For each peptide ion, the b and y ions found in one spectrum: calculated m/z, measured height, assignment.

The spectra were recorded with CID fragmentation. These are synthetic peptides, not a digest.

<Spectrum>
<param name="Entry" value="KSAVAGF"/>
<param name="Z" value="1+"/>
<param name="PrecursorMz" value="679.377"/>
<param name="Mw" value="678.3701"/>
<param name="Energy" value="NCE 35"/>
<moz>457.277 514.298 386.240 294.145 551.282 287.171 393.213 464.250 216.134 223.108</moz>
<rel>100 69 66 15 14 12 9 7 5 4</rel>
<ion>"b5" "b6" "b4" "y3" "y6" "b3" "y4" "y5" "b2" "y2"</ion>
</Spectrum>

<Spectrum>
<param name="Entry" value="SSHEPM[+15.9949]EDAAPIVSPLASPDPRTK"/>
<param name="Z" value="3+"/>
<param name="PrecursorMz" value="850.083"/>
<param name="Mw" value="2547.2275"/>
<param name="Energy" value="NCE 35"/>
<moz>1054.538 501.314 1024.468 1071.405 1081.600 800.426 782.851 814.304 1168.458 441.173 739.422 713.394 541.304 774.941 810.459 1380.610 871.463 584.820 685.261 734.325 874.912 918.428 1072.994 1119.060 839.393 929.331 1467.642 641.274 932.494 1000.368 1281.542 616.341 634.354 690.896 984.547 1151.044 1187.589 1201.568 1267.700 536.206 867.973 966.954 1006.012 1477.837 312.130 357.201 436.235 492.777 500.687 538.226 400.717 1231.105</moz>
<rel>100 58 27 27 24 20 18 17 17 14 13 12 11 11 11 11 9 8 8 8 8 8 8 8 7 7 7 6 6 6 6 5 5 5 4 4 4 4 4 3 3 3 3 3 2 2 2 2 2 2 1 1</rel>
<ion>"y20^2+" "y4" "b20^2+" "b10" "y10" "y7" "b15^2+" "b7" "b11" "b4" "y14^2+" "y6" "y10^2+" "y15^2+" "y16^2+" "b13" "y8" "y11^2+" "b6" "b14^2+" "b17^2+" "b18^2+" "b21^2+" "y21^2+" "b16^2+" "b8" "b14" "b12^2+" "y18^2+" "b9" "b12" "y5" "y12^2+" "y13^2+" "y9" "b22^2+" "y22^2+" "b23^2+" "y12" "b10^2+" "y17^2+" "b19^2+" "y19^2+" "y14" "b3" "y6^2+" "y8^2+" "y9^2+" "b9^2+" "b5" "y7^2+" "y23^2+"</ion>
</Spectrum>

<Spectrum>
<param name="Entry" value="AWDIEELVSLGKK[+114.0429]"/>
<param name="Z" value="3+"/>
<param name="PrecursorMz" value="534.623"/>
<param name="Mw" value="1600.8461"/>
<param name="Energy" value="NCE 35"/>
<moz>672.872 446.272 646.388 429.774 857.404 559.356 258.124 744.320 615.277 745.457 373.151 858.541 323.698 671.356 956.472 261.156 389.251 486.235 765.912 1043.504 280.182 494.295 223.640</moz>
<rel>100 73 56 36 31 30 28 25 18 18 17 13 12 8 8 6 6 6 4 4 3 3 1</rel>
<ion>"y11^2+" "y3" "y5" "y7^2+" "b7" "y4" "b2" "b6" "b5" "y6" "b3" "y7" "y5^2+" "b12^2+" "b8" "y1" "y2" "b4" "y12^2+" "b9" "y4^2+" "y8^2+" "y3^2+"</ion>
</Spectrum>

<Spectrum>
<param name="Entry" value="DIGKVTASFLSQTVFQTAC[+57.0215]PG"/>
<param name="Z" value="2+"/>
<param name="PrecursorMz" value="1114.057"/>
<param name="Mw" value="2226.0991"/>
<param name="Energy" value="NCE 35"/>
<moz>1028.014 1056.543 1032.572 1076.541 1447.779 780.334 1247.663 861.957 919.488 1195.541 980.451 1000.001 1542.726 1894.991 685.388 772.420 797.927 879.403 912.481 947.999 1594.848 513.303 614.351 633.266 1308.625 1348.711 1455.694 1613.763 1722.906 333.123 414.235 505.208 971.491 1714.811 1823.954</moz>
<rel>100 92 77 77 62 46 46 38 38 38 31 31 31 31 23 23 23 23 23 23 23 15 15 15 15 15 15 15 15 8 8 8 8 8 8</rel>
<ion>"b19^2+" "y20^2+" "b10" "b20^2+" "b14" "y7" "b12" "b16^2+" "b9" "y11" "y9" "y19^2+" "y14" "b18" "b7" "b8" "b15^2+" "y8" "b17^2+" "b18^2+" "b15" "b5" "b6" "y6" "y12" "b13" "y13" "y15" "b16" "y3" "b4" "y5" "y18^2+" "y16" "b17"</ion>
</Spectrum>

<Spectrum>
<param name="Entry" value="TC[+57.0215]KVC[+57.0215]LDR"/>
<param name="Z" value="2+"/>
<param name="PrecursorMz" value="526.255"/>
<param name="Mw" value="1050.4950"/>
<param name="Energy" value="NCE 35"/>
<moz>662.329 563.261 790.424 489.249 395.716 877.391 262.086 175.119 475.731 390.181 403.230 439.199 290.146 649.280 762.364 331.668 245.128 325.143 381.685</moz>
<rel>100 82 78 54 51 44 35 33 27 21 11 8 7 7 6 3 2 2 2</rel>
<ion>"y5" "y4" "y6" "b4" "y6^2+" "b7" "b2" "y1" "y7^2+" "b3" "y3" "b7^2+" "y2" "b5" "b6" "y5^2+" "b4^2+" "b5^2+" "b6^2+"</ion>
</Spectrum>

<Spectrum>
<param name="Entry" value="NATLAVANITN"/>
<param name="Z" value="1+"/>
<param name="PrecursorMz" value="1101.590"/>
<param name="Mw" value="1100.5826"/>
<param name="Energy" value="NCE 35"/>
<moz>868.489 969.536 755.405 641.362 471.256 916.510 570.325 631.341</moz>
<rel>100 43 12 4 2 2 1 1</rel>
<ion>"b9" "b10" "b8" "b7" "b5" "y9" "b6" "y6"</ion>
</Spectrum>

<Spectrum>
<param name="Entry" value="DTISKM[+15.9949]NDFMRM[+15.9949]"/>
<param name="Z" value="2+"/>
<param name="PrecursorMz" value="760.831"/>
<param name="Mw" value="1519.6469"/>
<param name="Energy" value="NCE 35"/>
<moz>703.317 596.251 600.263 921.398 976.369 652.793 678.308 829.333 417.198 453.195 552.735 692.328 715.290 1104.464 1191.495 545.293 806.371</moz>
<rel>100 93 93 60 53 47 40 33 20 13 13 13 13 13 13 7 7</rel>
<ion>"y11^2+" "y9^2+" "y4" "b8" "y7" "y10^2+" "b11^2+" "y6" "b4" "y3" "y8^2+" "b6" "y5" "y8" "y9" "b5" "b7"</ion>
</Spectrum>

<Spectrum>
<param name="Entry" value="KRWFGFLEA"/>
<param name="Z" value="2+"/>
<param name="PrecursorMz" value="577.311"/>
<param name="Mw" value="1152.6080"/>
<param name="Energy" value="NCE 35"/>
<moz>532.787 468.266 935.525 822.441 618.351 411.724 332.182 675.373 1025.520 219.098 285.203 471.283 869.419 683.340 479.250 536.271</moz>
<rel>100 29 25 18 8 7 4 4 4 3 3 3 3 2 1 1</rel>
<ion>"b8^2+" "b7^2+" "b7" "b6" "b4" "b6^2+" "y3" "b5" "y8" "y2" "b2" "b3" "y7" "y6" "y4" "y5"</ion>
</Spectrum>

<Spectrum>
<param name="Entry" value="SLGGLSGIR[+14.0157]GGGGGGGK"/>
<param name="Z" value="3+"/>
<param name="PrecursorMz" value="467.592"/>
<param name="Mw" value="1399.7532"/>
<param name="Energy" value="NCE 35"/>
<moz>600.826 487.262 201.123 428.250 572.304 443.746 543.804</moz>
<rel>100 11 9 4 4 3 2</rel>
<ion>"y15^2+" "y12^2+" "b2" "b5" "b7" "y11^2+" "y13^2+"</ion>
</Spectrum>

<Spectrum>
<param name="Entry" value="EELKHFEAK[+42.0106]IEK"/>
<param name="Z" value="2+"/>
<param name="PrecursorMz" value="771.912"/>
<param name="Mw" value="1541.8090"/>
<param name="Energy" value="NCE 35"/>
<moz>1043.552 642.869 906.493 522.280 707.390 630.382 759.425 586.327 698.859 1267.668 913.441 1284.731 372.177 389.239 559.345 1396.711 1154.584 500.271 784.399 259.092 1171.647 276.155 453.750 577.796 634.338 637.330 984.479 392.703 1413.774</moz>
<rel>100 41 37 20 20 16 14 12 12 10 9 9 8 8 8 8 7 6 6 5 5 4 4 4 4 3 3 1 1</rel>
<ion>"y8" "y10^2+" "y7" "y8^2+" "y11^2+" "y5" "y6" "y9^2+" "b11^2+" "b10" "b7" "y10" "b3" "y3" "y4" "b11" "b9" "b4" "b6" "b2" "y9" "y2" "y7^2+" "b9^2+" "b10^2+" "b5" "b8" "b6^2+" "y11"</ion>
</Spectrum>